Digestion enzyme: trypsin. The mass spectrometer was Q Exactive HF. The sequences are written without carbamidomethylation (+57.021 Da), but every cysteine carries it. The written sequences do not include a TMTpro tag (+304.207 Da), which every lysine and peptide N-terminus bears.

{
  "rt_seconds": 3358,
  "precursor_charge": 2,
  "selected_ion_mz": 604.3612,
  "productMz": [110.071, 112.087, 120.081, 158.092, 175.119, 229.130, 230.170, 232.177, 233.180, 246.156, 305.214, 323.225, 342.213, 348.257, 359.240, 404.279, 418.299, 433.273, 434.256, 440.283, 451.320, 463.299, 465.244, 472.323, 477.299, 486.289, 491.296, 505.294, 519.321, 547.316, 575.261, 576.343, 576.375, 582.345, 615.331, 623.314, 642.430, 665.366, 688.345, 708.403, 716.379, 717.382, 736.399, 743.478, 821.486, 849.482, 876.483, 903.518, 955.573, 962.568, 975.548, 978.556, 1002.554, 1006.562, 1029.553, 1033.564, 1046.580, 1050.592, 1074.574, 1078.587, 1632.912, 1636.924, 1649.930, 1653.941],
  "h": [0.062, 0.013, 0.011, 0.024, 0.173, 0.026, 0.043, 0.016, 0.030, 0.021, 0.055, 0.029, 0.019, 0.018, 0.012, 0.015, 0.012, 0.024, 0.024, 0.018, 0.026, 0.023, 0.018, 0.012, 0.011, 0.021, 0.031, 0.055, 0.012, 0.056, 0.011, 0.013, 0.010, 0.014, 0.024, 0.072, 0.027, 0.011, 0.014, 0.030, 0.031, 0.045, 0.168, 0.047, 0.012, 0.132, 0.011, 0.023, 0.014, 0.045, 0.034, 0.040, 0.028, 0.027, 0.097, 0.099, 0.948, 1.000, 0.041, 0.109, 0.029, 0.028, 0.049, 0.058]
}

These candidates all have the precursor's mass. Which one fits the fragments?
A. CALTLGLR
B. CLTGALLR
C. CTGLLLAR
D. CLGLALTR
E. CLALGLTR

Candidate C.

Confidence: almost certain
Fragment matches: 112.087 is Imm-R-NH3; 158.092 is y1-NH3; 175.119 is y1; 229.130 is y2-NH3; 246.156 is y2; 305.214 is whole tag; 342.213 is y3-NH3; 359.240 is y3; 465.244 is b1; 472.323 is y4; 623.314 is b3; 642.430 is y6; 708.403 is a4; 736.399 is b4; 743.478 is y7; 821.486 is a5; 849.482 is b5; 962.568 is b6